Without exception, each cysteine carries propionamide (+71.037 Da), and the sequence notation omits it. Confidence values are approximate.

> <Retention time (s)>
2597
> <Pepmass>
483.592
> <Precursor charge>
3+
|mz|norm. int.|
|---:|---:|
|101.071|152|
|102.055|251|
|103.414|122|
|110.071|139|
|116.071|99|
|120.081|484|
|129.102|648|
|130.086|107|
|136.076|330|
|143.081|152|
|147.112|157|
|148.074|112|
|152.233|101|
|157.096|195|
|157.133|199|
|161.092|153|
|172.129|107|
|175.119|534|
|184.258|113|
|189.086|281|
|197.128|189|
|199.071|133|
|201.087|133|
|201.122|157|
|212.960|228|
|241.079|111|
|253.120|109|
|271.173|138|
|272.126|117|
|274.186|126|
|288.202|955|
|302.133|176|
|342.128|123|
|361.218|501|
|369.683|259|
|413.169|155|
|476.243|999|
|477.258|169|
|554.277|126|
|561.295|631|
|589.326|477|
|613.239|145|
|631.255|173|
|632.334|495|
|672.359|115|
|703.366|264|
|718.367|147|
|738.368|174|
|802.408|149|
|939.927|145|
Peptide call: TSVKDLSELDSVR
Match probability: 99%
Could also be: n/a
PTMs: none | Molecular formula: C60H105N17O24 | From protein: Plectin (PLEC, A0A3Q1MRS3) | Taxon: Bos taurus
Labelled peaks: 175.12 y1+, 274.19 y2+, 361.22 y3+, 476.24 y4+, 589.33 y5+, 718.37 y6+, 189.09 b2+, 161.09 a2+, 302.13 internal DSV, 102.06 immonium E

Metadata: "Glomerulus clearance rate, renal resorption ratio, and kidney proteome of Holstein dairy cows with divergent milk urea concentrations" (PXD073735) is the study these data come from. This sample is of Bos taurus origin. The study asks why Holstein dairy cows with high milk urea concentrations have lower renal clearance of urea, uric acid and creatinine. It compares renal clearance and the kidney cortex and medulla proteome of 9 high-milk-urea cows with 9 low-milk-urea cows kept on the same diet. Conditions of this sample: strain: German Holstein; material: kidney cortex and medulla; medium: total mixed ration, 15% crude protein. The peptides come from proteins digested with trypsin. Instrument: Q Exactive HF.